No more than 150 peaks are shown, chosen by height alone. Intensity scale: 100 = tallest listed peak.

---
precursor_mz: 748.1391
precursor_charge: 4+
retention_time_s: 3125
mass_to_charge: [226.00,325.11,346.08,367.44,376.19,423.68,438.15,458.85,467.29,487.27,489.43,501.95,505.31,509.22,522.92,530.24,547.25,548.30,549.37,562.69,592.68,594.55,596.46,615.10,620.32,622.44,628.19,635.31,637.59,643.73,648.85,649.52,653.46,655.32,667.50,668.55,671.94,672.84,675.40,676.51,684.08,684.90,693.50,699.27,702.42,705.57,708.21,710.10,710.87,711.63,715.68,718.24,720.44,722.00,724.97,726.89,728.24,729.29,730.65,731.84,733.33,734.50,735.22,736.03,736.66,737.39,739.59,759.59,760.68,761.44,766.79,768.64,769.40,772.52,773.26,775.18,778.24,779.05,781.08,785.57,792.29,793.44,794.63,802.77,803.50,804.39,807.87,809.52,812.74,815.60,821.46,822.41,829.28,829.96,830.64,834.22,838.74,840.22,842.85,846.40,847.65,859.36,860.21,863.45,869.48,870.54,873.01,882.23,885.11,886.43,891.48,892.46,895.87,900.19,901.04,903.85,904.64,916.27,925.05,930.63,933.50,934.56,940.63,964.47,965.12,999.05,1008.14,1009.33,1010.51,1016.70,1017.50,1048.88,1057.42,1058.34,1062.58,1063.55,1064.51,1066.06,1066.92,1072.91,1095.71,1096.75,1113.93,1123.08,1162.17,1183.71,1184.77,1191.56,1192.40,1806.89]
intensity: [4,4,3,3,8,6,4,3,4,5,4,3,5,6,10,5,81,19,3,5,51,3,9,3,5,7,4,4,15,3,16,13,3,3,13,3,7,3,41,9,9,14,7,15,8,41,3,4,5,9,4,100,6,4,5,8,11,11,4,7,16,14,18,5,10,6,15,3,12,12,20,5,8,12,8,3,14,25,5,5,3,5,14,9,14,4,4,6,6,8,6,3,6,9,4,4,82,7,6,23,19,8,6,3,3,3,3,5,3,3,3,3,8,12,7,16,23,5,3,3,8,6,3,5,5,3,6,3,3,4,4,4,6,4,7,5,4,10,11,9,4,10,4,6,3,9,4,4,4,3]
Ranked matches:
  [TMT6plex]-FQDLLSEENESTALPQVLAQPSTSR	0.99
Modifications: a TMT 6/10/11-plex tag on the N-terminus | Monoisotopic mass: 2988.5243 Da | Explained intensity: 46% | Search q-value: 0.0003 | Source protein: Serine/threonine-protein kinase Chk2 (CHEK2, O96017) | Protein's organism: Homo sapiens | Neutral mass: 2988.527 Da | Order not shown by the fragments: F1-Q2, N9-E10, T12-A13, P15-V17, L18-A19, P21-R25
Fragment assignments:
- b2-H2O, 487.27
- b2, 505.31
- y5, 547.25
- y5 13C, 548.30
- y11 2+, 592.68
- b8 2+, 596.46
- b3, 620.32
- y12 2+, 648.85
- y6, 675.40
- y6 13C, 676.51
- b10 2+, 718.24
- y7-H2O, 728.24
- b4, 733.33
- y14 2+, 735.22
- b11 2+, 761.44
- y15 2+, 778.24
- b12-H2O 2+, 802.77
- b13-H2O 2+, 838.74
- b5, 846.40
- b13 2+, 847.65
- y8, 859.36
- y17 2+, 900.19
- b14 2+, 903.85
- b6, 933.50
- b6 13C, 934.56
- y18 2+, 964.47
- b7, 1062.58
- b7 13C, 1063.55
- b17 2+, 1066.06
- y20 2+, 1072.91
- y11, 1183.71
- y11 13C, 1184.77
- b8, 1191.56
- b8 13C, 1192.40
- b14, 1806.89

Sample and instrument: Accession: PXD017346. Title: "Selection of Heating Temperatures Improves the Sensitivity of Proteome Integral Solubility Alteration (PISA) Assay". Material from Homo sapiens was analysed. Sample conditions: material: cell line lysate. Protein cleavage by trypsin. The mass spectrometer used was Orbitrap Fusion, with CID as the fragmentation method. Low-resolution MS/MS; allow 0.5 m/z on fragment masses.